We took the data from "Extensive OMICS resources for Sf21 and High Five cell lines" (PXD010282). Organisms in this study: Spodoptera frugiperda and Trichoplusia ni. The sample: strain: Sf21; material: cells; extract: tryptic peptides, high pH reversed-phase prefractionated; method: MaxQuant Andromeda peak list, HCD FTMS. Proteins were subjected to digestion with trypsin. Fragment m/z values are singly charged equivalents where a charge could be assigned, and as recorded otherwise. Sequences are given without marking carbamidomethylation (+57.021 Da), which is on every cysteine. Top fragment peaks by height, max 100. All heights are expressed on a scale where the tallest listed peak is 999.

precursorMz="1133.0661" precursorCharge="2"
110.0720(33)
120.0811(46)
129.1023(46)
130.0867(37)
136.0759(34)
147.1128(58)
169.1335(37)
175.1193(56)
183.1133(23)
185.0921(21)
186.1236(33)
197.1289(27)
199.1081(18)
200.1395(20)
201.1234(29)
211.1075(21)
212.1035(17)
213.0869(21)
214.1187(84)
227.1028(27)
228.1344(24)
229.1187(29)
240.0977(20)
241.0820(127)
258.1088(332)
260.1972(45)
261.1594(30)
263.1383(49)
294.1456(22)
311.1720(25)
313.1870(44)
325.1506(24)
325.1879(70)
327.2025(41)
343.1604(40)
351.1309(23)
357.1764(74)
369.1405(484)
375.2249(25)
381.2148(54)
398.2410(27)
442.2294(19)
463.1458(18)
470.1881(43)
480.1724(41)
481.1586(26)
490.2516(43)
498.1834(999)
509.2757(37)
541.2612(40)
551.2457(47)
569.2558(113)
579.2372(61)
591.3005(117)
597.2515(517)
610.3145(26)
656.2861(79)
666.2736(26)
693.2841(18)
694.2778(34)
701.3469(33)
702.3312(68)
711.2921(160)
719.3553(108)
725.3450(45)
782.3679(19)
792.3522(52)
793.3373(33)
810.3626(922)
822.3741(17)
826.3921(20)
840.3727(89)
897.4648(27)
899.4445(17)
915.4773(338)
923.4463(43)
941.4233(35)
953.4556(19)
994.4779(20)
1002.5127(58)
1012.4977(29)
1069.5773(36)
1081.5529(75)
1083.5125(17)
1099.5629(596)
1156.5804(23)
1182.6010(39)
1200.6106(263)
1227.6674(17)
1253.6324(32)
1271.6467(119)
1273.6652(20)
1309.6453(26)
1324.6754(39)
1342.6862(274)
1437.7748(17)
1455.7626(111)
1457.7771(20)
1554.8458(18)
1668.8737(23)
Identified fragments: y1 (147.1128); y2 (260.1972); y3 (375.2249); y4 (490.2516); y5 (591.3005); y6 (719.3553); y8 (915.4773); y9 (1002.5127); y10 (1099.5629); y11 (1200.6106); y12 (1271.6467); y13 (1342.6862); y14 (1455.7626); y15 (1554.8458); y16 (1668.8737); b2 (241.0820); b3 (369.1405); b4 (498.1834); b5 (597.2515); b6 (711.2921); b7 (810.3626); b8 (923.4463); b9 (994.4779); y1-H2O (129.1023); y1-NH3 (130.0867); y6-H2O (701.3469); y6-NH3 (702.3312); y8-H2O (897.4648); y10-H2O (1081.5529); y11-H2O (1182.6010); y12-H2O (1253.6324); y13-H2O (1324.6754); b3-H2O (351.1309); b4-H2O (480.1724); b4-NH3 (481.1586); b5-H2O (579.2372); b6-H2O (693.2841); b7-H2O (792.3522); b7-NH3 (793.3373); a2 (213.0869); a4 (470.1881); a5 (569.2558); a7 (782.3679); int. PV-CO (169.1335); int. PS (185.0921); int. VN-CO (186.1236); int. PV (197.1289); int. TP (199.1081); int. VQ-CO (200.1395); int. EV-CO (201.1234); int. EV-H2O (211.1075); int. VN (214.1187); int. VQ (228.1344); int. EV (229.1187); int. EQ-H2O (240.0977); int. EQ (258.1088); int. VNV (313.1870); int. EVN-H2O (325.1506); int. PVQ (325.1879); int. NVI (327.2025); int. EVN (343.1604); int. QEV (357.1764); int. PSPV (381.2148); int. NVIA (398.2410); int. EVNV (442.2294); int. PSPVQ (509.2757); int. PVQTD (541.2612); int. PVQTDD (656.2861)
Candidates:
#1 [Gln->pyro-Glu]-QEQEVNVIAATPSPVQTDDLK: 99%
Monoisotopic mass: 2264.1172 Da; Explained intensity: 89%; From protein: SFRICE_010681 (SFRICE_010681, A0A2H1WST3); Position in protein: 1260-1280; Taxon: Spodoptera frugiperda; Observed mass: 2264.118 Da; Order not fixed by the main ion series: Q1-E2, P14-V15